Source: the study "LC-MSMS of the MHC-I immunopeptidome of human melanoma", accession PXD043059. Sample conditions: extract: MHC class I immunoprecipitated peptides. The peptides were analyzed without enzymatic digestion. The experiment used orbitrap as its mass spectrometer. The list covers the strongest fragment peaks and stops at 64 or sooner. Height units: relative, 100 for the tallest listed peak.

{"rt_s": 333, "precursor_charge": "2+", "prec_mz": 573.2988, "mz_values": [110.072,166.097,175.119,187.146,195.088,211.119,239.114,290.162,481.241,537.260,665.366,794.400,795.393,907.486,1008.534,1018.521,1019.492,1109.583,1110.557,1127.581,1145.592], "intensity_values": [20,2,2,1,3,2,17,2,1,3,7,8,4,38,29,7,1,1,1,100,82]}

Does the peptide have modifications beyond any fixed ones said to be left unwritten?
No, none.

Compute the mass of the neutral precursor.
First m/z − 1.00728, then × 2: 1144.583 Da.

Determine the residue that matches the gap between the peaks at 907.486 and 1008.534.
The gap amounts to 101.048; the matching residue is threonine (T) at residue mass 101.048.

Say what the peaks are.
175.119 = y1 +R | 537.260 = y5 | 794.400 = y7 +EK | 907.486 = y8 +I | 1008.534 = y9 +T | 239.114 = b2 +HT | 481.241 = b4 +IE | 211.119 = a2 | 1145.592 = prec | 110.072 = immonium H

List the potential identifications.
* HTIEKSSTSR 99%

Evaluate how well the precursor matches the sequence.
The calculated value is m/z 573.2991, and the resulting error is -0.5 ppm.

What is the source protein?
B-cell receptor-associated protein 29 (BCAP29, Q9UHQ4), residues 77 to 86.